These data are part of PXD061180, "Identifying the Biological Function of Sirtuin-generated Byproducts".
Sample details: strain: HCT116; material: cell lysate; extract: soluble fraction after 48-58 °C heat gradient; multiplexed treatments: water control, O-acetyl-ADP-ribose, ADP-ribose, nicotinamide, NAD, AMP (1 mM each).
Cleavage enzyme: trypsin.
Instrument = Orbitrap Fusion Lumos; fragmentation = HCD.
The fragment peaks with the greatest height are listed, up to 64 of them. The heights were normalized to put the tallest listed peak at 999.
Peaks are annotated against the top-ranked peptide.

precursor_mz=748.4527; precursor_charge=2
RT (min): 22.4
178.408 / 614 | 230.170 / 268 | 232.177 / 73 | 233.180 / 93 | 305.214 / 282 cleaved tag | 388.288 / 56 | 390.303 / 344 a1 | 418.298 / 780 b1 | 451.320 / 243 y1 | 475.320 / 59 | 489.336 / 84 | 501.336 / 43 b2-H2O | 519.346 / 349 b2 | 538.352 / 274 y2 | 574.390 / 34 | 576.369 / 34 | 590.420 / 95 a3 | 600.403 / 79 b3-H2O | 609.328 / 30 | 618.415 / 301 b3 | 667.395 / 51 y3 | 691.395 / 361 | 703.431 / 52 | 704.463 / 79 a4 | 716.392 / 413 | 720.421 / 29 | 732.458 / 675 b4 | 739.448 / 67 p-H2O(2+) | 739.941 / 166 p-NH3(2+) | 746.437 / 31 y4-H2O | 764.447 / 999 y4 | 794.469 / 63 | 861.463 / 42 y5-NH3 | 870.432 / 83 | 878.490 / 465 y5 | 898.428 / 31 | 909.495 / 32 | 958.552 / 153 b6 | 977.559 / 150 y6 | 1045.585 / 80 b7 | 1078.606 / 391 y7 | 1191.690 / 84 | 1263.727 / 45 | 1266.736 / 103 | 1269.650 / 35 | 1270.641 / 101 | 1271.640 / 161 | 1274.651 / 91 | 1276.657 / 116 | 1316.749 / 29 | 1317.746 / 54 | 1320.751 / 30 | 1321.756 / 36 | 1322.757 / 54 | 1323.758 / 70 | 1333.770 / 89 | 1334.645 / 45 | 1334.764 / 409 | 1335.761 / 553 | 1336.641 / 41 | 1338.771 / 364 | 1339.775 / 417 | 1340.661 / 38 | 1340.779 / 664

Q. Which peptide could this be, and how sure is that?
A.
1. [+304.2071]-ITVNPESK[+304.2071]	0.99